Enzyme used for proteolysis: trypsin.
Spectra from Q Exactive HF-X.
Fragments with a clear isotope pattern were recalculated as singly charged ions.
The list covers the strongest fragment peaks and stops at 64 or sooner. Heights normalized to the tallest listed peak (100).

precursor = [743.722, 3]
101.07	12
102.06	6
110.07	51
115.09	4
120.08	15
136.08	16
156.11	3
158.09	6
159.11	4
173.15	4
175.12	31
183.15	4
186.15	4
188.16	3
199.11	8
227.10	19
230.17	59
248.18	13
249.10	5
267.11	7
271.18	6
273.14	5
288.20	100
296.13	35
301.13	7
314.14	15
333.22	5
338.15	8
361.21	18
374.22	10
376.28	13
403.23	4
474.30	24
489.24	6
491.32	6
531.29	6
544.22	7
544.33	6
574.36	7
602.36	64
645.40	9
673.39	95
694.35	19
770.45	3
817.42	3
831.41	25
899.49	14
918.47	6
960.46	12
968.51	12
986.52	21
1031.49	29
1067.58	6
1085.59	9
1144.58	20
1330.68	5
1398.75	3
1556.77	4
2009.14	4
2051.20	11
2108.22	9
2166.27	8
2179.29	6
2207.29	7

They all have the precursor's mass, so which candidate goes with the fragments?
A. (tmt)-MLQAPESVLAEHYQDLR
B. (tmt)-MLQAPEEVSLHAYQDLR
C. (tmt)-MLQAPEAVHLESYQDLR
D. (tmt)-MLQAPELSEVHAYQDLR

Select A ((tmt)-MLQAPESVLAEHYQDLR).

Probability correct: 0.99
What each peak is: 101.07 [immonium Q]; 102.06 [immonium E]; 110.07 [immonium H]; 136.08 [immonium Y]; 158.09 [y1-NH3]; 175.12 [y1]; 199.11 [int(PE-CO)]; 227.10 [int(PE)]; 230.17 [cleaved tag]; 249.10 [int(EH-H2O)]; 267.11 [int(EH)]; 271.18 [y2-NH3]; 273.14 [int(HY-CO)]; 288.20 [y2]; 296.13 [int(PES-H2O)]; 301.13 [int(HY)]; 314.14 [int(PES)]; 333.22 [a1]; 338.15 [int(AEH)]; 361.21 [b1]; 403.23 [y3]; 474.30 [b2]; 531.29 [y4]; 544.22 [int(HYQD)]; 574.36 [a3]; 602.36 [b3]; 645.40 [a4]; 673.39 [b4]; 694.35 [y5]; 770.45 [b5]; 831.41 [y6]; 899.49 [b6]; 960.46 [y7]; 968.51 [b7-H2O]; 986.52 [b7]; 1031.49 [y8]; 1067.58 [b8-H2O]; 1085.59 [b8]; 1144.58 [y9]; 1330.68 [y11]; 1398.75 [b11]; 1556.77 [y13]